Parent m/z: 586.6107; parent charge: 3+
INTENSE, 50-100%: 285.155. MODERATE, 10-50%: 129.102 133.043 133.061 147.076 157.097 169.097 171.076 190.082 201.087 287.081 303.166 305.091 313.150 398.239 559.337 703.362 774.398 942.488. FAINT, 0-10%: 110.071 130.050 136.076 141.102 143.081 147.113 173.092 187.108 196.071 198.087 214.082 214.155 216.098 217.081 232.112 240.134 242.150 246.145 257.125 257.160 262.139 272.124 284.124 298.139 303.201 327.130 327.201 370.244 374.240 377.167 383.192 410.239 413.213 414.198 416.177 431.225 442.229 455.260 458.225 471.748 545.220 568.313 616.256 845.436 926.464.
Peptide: [Carbamidomethyl]-ASEAEAAEPAAPTKDDK
Posterior probability: 70%
Alternative assignments: none
Measured neutral mass: 1756.810 Da
Identified fragments: 129.10 y_1-H2O | 147.11 y_1 | 198.09 b_2-H2O | 216.10 b_2 | 240.13 int PAA | 262.14 y_2 | 272.12 int AEA | 298.14 int AEP | 327.13 b_3-H2O | 327.20 int PTK | 377.17 y_3 | 398.24 int APTK | 416.18 b_4 | 442.23 int PTKD | 471.75 y_9(2+) | 545.22 b_5 | 616.26 b_6 | 703.36 y_6 | 774.40 y_7 | 845.44 y_8 | 942.49 y_9

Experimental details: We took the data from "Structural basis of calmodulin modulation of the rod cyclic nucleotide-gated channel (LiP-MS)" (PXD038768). The biological material was derived from Bos taurus. The sample: material: rod outer segment membranes. The proteins were cleaved with trypsin. Instrument: Orbitrap Exploris 480 (fragmentation by HCD).